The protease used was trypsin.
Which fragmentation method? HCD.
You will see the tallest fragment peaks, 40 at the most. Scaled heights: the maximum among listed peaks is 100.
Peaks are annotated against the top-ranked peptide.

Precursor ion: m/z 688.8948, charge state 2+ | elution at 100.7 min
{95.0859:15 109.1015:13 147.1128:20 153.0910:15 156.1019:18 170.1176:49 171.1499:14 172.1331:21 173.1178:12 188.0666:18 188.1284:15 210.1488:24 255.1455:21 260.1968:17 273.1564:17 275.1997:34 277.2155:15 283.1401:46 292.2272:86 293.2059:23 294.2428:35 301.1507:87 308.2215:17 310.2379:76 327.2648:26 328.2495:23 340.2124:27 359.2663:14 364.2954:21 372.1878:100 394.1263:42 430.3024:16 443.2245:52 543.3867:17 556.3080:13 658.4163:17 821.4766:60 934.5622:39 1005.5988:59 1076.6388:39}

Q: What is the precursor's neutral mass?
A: M = (m/z − 1.00728) × 2 = 1375.775 Da.

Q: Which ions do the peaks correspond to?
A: {"y1 +K": 147.1128, "y2 +L": 260.1968, "y3 +V": 359.2663, "y4 +A": 430.3024, "y5 +L": 543.3867, "y6 +D": 658.4163, "y7 +Y": 821.4766, "y8 +L": 934.5622, "y9 +A": 1005.5988, "y10 +A": 1076.6388, "b2 +[+43.0058]-GS": 188.0666, "b3 +L": 301.1507, "b4 +A": 372.1878, "b5 +A": 443.2245, "b6 +L": 556.3080, "b3-18": 283.1401, "a3": 273.1564}

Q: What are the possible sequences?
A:
- [+43.0058]-GSLAALYDLAVLK: 99%

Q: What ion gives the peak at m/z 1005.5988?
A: The signal at m/z 1005.5988 corresponds to y9, namely the last 9 residues (ALYDLAVLK), charge 1+.